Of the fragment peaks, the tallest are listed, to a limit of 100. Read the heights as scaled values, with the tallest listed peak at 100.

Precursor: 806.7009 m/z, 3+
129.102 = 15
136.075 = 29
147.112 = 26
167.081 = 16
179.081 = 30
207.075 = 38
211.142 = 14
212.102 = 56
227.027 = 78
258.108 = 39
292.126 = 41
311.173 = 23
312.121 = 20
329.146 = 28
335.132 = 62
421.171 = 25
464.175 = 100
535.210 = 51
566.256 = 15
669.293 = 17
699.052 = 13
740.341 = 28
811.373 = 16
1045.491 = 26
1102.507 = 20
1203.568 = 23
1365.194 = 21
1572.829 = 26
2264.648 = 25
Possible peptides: {"(carb)-YQEAAPNVANNTGPHAASC(cam)FGAK": "fairly high, 90%"}
Modified residues: carbamylation on the N-terminus and carbamidomethylation on C19
Mass error: -0.4 ppm
Bonds covered: 11 of 22
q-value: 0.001
Source protein: Catenin delta-1 (CTNND1, O60716)
Organism: Homo sapiens
Precursor neutral mass: 2417.081 Da
Stretches of unproven order: A5-N11, P14-H15, S18-A22
Matched peaks: y1-H2O 129.102 | imm(Y) 136.075 | y1 147.112 | a1 179.081 | b1 207.075 | internal-PN 212.102 | internal-QE 258.108 | internal-QEA 329.146 | b2 335.132 | b3 464.175 | b4 535.210 | y6 669.293 | y7 740.341 | y8 811.373 | y10 1045.491 | y11 1102.507 | y12 1203.568

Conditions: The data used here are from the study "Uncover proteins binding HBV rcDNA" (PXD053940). Species sampled: Homo sapiens. Recorded for this sample: strain: HepG2-NTCP-K7; material: cell extract; time: 5 min; extract: streptavidin bead pull-down, urea elution. The proteins were cleaved with trypsin. Fragmentation: HCD; instrument: Orbitrap Exploris 480.